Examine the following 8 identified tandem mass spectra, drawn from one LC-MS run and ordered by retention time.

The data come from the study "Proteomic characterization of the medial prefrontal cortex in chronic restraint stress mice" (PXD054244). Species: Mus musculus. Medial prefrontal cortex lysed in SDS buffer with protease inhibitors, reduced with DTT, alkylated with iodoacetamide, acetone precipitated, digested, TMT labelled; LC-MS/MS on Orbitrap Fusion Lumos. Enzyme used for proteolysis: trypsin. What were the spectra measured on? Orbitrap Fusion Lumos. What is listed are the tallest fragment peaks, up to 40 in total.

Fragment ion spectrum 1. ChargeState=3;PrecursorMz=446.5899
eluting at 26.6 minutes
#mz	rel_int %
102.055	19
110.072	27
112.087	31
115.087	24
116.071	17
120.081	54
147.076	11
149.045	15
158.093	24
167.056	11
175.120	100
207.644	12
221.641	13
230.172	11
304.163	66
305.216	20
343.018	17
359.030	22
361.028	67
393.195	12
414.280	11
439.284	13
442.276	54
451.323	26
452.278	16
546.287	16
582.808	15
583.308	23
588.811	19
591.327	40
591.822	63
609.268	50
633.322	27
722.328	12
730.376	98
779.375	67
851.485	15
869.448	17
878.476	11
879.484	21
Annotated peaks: 102.055 imm. E | 112.087 imm. R-NH3 | 120.081 imm. F | 158.093 y1-NH3 | 175.120 y1 | 304.163 y2 | 305.216 whole tag | 546.287 y4 | 633.322 y5 | 730.376 y6 | 869.448 y7-NH3
ID: [TMTpro]-FRPSLEER
How sure: very high, 99%
Chemical formula: C53[13C]7H97N15[15N]2O17

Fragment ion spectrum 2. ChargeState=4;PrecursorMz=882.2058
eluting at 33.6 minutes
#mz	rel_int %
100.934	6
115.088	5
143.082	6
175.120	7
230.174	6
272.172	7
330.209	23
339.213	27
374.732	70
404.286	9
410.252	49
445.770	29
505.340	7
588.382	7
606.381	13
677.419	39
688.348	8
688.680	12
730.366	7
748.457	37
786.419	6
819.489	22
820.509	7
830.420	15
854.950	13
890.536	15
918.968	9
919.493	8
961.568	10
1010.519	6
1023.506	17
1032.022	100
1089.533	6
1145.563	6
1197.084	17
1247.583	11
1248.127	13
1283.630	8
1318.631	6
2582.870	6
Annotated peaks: 115.088 AA-CO internal | 143.082 AA internal | 175.120 y1 | 404.286 b1 | 505.340 b2 | 606.381 b3 | 677.419 b4 | 688.348 y18 3+ | 688.680 y18 3+ isotope | 748.457 b5 | 786.419 y14 2+ | 819.489 b6 | 830.420 y8 | 854.950 y15 2+ | 890.536 b7 | 918.968 y16 2+ | 961.568 b8 | 1023.506 y18-NH3 2+ | 1032.022 y18 2+ | 1089.533 y19 2+ | 1197.084 y21 2+ | 1247.583 y22 2+ | 1318.631 y24 2+
ID: [TMTpro]-VTTAAAAAATSQDPEQHLTELREPASGTNQR
How sure: very high, 99%
Chemical formula: C140[13C]7H242N44[15N]2O54

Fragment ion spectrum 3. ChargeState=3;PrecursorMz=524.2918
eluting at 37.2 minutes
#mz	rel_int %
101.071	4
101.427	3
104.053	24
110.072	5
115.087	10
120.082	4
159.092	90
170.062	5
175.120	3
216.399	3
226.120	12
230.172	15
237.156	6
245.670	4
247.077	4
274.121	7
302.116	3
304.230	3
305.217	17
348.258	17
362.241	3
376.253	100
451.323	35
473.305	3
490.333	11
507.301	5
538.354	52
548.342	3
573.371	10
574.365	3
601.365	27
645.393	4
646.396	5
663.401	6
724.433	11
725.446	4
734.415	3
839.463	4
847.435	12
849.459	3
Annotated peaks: 101.071 imm. Q | 104.053 imm. M | 159.092 imm. W | 226.120 PQ internal | 247.077 MD internal | 274.121 WS internal | 302.116 DW internal | 305.217 whole tag | 348.258 a1 | 376.253 b1 | 451.323 y1 | 473.305 b2 | 538.354 y2 | 573.371 a3 | 601.365 b3 | 724.433 y3 | 839.463 y4 | 847.435 b5
ID: [TMTpro]-APQMDWSK[TMTpro]
How sure: very high, 99%
Chemical formula: C58[13C]14H113N13[15N]4O19S

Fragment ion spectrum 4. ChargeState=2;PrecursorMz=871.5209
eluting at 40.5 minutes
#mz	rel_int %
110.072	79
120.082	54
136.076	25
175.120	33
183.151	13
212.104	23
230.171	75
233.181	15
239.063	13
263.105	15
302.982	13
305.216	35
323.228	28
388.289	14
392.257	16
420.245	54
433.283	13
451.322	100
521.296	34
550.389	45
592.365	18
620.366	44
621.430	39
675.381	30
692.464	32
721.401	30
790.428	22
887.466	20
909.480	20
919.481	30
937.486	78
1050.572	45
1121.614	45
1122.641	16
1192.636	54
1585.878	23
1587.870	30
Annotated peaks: 305.216 whole tag | 392.257 a1 | 420.245 b1 | 451.322 y1 | 521.296 b2 | 550.389 y2 | 592.365 a3 | 620.366 b3 | 621.430 y3 | 692.464 y4 | 721.401 b4 | 790.428 b5-H2O | 919.481 b6-H2O | 937.486 b6 | 1050.572 b7 | 1121.614 b8 | 1192.636 b9
ID: [TMTpro]-DTVTSELAAVK[TMTpro]
How sure: very high, 99%
Chemical formula: C64[13C]14H134N14[15N]4O25

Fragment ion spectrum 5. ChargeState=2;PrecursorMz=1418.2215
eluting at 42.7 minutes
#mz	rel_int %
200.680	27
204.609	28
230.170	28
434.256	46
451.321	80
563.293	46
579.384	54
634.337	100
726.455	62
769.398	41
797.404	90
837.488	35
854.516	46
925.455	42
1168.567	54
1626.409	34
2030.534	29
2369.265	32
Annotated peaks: 434.256 b1 | 451.321 y1 | 563.293 b2 | 579.384 y2 | 634.337 b3 | 726.455 y3 | 797.404 b4 | 837.488 y4-NH3 | 854.516 y4 | 925.455 b5 | 1168.567 b7
ID: [TMTpro]-EEAYQQDWSQNNALQFQK[TMTpro]
How sure: very high, 99%
Chemical formula: C113[13C]14H189N29[15N]4O40

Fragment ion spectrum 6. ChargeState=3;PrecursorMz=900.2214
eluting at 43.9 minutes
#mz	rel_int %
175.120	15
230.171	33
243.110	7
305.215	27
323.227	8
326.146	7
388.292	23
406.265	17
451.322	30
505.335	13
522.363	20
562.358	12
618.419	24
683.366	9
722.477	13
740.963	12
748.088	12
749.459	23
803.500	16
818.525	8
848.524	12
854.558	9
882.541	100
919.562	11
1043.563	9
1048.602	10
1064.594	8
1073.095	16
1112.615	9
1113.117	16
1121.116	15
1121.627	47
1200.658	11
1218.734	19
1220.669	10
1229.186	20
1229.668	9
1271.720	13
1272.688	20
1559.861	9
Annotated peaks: 305.215 whole tag | 406.265 b1 | 451.322 y1 | 505.335 b2 | 522.363 y2 | 618.419 b3 | 722.477 y4 | 740.963 b8 2+ | 749.459 b4 | 848.524 b5 | 919.562 b6 | 1048.602 b7 | 1218.734 y9
ID: [TMTpro]-TVLMVAEK[TMTpro]PSLAQSIAK[TMTpro]
How sure: very high, 99%
Chemical formula: C103[13C]21H215N23[15N]6O33S

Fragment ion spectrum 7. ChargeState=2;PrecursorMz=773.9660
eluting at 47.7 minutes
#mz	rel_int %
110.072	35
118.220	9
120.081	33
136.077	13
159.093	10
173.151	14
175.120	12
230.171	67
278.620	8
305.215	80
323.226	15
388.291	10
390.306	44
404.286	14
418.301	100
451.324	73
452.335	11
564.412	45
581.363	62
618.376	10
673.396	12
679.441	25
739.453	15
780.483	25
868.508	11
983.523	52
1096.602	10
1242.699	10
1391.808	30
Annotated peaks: 136.077 imm. Y | 159.093 imm. W | 305.215 whole tag | 390.306 a1 | 418.301 b1 | 451.324 y1 | 564.412 y2 | 581.363 b2 | 679.441 y3 | 739.453 a3 | 780.483 y4 | 868.508 b4 | 983.523 b5 | 1096.602 b6
ID: [TMTpro]-LYWTDIK[TMTpro]
How sure: very high, 99%
Chemical formula: C62[13C]14H117N11[15N]4O18

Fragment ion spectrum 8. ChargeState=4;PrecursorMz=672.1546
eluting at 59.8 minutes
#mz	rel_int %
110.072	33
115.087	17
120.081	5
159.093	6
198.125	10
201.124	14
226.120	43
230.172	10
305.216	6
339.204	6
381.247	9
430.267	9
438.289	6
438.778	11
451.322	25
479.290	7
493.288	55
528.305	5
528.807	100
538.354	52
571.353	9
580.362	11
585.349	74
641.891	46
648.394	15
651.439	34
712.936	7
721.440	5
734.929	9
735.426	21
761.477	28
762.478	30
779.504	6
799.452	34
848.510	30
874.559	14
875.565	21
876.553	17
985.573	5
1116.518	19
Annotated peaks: 110.072 imm. H | 159.093 imm. W | 198.125 PQ-CO internal | 201.124 LS internal | 226.120 PQ internal | 305.216 whole tag | 339.204 LPQ internal | 381.247 y4-H2O 2+ | 430.267 y5-NH3 2+ | 438.778 y5 2+ | 451.322 y1 | 493.288 b6 2+ | 528.807 b7 2+ | 538.354 y2 | 585.349 b8 2+ | 641.891 b9 2+ | 651.439 y3 | 734.929 b10 2+ | 735.426 b4 | 762.478 y4-NH3 | 779.504 y4 | 799.452 b11 2+ | 848.510 b5 | 876.553 y5 | 985.573 b6
ID: [TMTpro]-ELSTLHALLWEVLPQLSK[TMTpro]
How sure: very high, 98%
Chemical formula: C113[13C]14H207N25[15N]4O33